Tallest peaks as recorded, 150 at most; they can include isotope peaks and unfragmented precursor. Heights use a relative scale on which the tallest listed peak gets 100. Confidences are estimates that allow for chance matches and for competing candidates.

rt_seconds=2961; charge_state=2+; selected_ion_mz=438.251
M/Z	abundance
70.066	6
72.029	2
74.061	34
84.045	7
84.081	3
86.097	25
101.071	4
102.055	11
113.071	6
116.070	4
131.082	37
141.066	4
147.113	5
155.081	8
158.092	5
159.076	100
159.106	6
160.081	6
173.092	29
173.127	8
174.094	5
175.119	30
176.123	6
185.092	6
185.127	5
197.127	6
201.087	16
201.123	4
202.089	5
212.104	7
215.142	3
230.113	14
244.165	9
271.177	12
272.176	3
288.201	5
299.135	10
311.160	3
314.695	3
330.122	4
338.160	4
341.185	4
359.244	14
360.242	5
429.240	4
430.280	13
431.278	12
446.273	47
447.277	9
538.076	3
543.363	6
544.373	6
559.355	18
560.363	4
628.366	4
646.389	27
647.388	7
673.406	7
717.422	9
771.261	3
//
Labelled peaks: 74.061 [a1]; 86.097 [imm(L/I)]; 131.082 [a2]; 141.066 [b2-H2O]; 158.092 [y1-NH3]; 159.076 [b2]; 160.081 [b2 M+1]; 173.127 [int. SL-CO]; 175.119 [y1]; 176.123 [y1 M+1]; 185.127 [int. AL]; 201.123 [int. SL]; 212.104 [b3-H2O]; 230.113 [b3]; 271.177 [y2-NH3]; 288.201 [y2]; 299.135 [b4-H2O]; 314.695 [y6-H2O²⁺]; 359.244 [y3]; 429.240 [p-H2O²⁺]; 446.273 [y4]; 447.277 [y4 M+1]; 559.355 [y5]; 560.363 [y5 M+1]; 628.366 [y6-H2O]; 646.389 [y6]; 647.388 [y6 M+1]; 717.422 [y7]
Candidate: TGASLSALR
Chance of being right: 0.99
Runners-up: none
Mods: none | Formula: C36H66N12O13 | Matched intensity: 68% | Cleavages seen: 7 of 8

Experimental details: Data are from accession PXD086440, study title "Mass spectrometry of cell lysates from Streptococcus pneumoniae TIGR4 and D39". The study covers Streptococcus pneumoniae TIGR4 and Streptococcus pneumoniae D39. The digestion used trypsin. Tandem mass spectra were obtained on Q Exactive HF by means of HCD fragmentation.